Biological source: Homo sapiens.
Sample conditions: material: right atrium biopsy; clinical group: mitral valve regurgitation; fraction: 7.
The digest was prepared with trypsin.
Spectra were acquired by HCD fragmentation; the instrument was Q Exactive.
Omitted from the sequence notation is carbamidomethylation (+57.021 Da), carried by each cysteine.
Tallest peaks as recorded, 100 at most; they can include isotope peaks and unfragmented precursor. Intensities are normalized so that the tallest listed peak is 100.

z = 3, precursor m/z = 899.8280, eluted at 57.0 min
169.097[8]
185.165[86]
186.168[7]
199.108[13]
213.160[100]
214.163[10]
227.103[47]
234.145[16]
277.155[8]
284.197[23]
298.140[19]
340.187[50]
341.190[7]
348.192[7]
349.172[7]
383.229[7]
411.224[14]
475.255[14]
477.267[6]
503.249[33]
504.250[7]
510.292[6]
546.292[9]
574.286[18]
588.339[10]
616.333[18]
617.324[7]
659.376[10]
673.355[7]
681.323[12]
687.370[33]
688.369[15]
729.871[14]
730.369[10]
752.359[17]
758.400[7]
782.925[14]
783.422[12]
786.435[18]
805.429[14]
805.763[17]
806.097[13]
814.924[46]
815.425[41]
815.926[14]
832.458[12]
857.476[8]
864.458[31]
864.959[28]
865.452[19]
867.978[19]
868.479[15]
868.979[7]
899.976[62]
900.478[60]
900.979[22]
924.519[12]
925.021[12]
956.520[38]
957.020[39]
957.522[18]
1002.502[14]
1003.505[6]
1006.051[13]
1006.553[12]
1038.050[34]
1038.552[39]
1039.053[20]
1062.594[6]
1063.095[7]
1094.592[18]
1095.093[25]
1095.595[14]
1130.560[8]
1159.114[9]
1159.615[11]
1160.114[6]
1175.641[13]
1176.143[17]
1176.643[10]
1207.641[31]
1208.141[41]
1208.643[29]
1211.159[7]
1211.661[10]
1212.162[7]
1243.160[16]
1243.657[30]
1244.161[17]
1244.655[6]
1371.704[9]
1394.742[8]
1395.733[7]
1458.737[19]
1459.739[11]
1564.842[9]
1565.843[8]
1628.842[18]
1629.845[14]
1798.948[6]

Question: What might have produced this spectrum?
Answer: IVAPELYIAVGISGAIQHLAGM(+15.99)KDSK
Certainty: 0.99

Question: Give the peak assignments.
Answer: [(213.160, "b2+"), (185.165, "a2+"), (340.187, "internal PEL"), (227.103, "internal PE"), (814.924, "y16++"), (1208.141, "y23++ iso1"), (815.425, "y16++ iso1"), (1038.552, "y20++ iso1"), (957.020, "y19++ iso1"), (956.520, "y19++"), (1038.050, "y20++"), (687.370, "internal PELYIA"), (503.249, "internal PELY"), (864.458, "y17++"), (1207.641, "y23++"), (1243.657, "y24++ iso1"), (1208.643, "y23++ iso2"), (864.959, "y17++ iso1"), (1095.093, "y21++ iso1"), (284.197, "b3+"), (1039.053, "y20++ iso2"), (1458.737, "y14+"), (298.140, "internal APE"), (957.522, "y19++ iso2"), (786.435, "b7+"), (1628.842, "y16+"), (1094.592, "y21++"), (616.333, "internal PELYI"), (752.359, "y7+"), (805.763, "y23+++ iso1"), (1176.143, "y23-CH4SO++ iso1"), (1244.161, "y24++ iso2"), (1243.160, "y24++"), (234.145, "y2+"), (688.369, "internal PELYIA iso1"), (1629.845, "y16+ iso1"), (729.871, "y14++"), (805.429, "y23+++"), (411.224, "internal APEL"), (782.925, "y16-CH4SO++"), (1095.595, "y21++ iso2"), (815.926, "y16++ iso2"), (1002.502, "y9+"), (1006.051, "y20-CH4SO++"), (199.108, "internal PE-CO"), (806.097, "y23+++ iso2"), (1175.641, "y23-CH4SO++"), (681.323, "y6+"), (783.422, "y16-CH4SO++ iso1"), (1006.553, "y20-CH4SO++ iso1"), (924.519, "y19-CH4SO++"), (832.458, "y17-CH4SO++"), (925.021, "y19-CH4SO++ iso1"), (1459.739, "y14+ iso1"), (1159.615, "y22++ iso1"), (1176.643, "y23-CH4SO++ iso2"), (1211.661, "y24-CH4SO++ iso1"), (214.163, "b2+ iso1"), (730.369, "y14++ iso1"), (1371.704, "y13+"), (1564.842, "y16-CH4SO+"), (1159.114, "y22++"), (277.155, "internal LY"), (169.097, "internal AP"), (1130.560, "y10+"), (1565.843, "y16-CH4SO+ iso1"), (1394.742, "y14-CH4SO+"), (349.172, "y3+"), (348.192, "internal YIA"), (186.168, "a2+ iso1"), (1063.095, "y21-CH4SO++ iso1"), (1212.162, "y24-CH4SO++ iso2"), (617.324, "y6-CH4SO+"), (341.190, "internal PEL iso1"), (504.250, "internal PELY iso1"), (1211.159, "y24-CH4SO++"), (1798.948, "y18+"), (477.267, "y4+"), (1062.594, "y21-CH4SO++"), (1160.114, "y22++ iso2"), (1003.505, "y9+ iso1"), (1244.655, "y24++ iso3"), (510.292, "b5+")]